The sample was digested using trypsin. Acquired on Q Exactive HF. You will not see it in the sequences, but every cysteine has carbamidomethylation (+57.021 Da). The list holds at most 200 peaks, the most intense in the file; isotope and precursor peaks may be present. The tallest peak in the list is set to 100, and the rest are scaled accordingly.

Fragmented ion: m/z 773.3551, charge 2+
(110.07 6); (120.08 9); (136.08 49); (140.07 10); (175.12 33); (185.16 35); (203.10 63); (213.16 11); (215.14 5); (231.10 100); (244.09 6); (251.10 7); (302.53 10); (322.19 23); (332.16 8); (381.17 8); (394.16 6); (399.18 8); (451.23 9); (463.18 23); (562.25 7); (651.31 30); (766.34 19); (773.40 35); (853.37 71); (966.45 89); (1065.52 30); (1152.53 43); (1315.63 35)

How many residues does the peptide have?
It contains 13 residues.

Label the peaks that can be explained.
175.12 y1 +R; 322.19 y2 +F; 451.23 y3 +E; 651.31 y5 +AE; 766.34 y6 +D; 853.37 y7 +S; 1065.52 y9 +VI; 1315.63 y11 +YS; 231.10 b2 +TE; 394.16 b3 +Y; 966.45 b9; 463.18 b4-H2O; 562.25 b5-H2O; 203.10 a2; 185.16 internal-VI-CO; 213.16 internal-VI; 251.10 internal-YS; 120.08 imm(F); 136.08 imm(Y)

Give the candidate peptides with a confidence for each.
  TEYSVISDAEEFR - 0.99

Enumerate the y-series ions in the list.
y1, y2, y3, y5, y6, y7, y9 and y11.

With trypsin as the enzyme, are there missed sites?
Zero.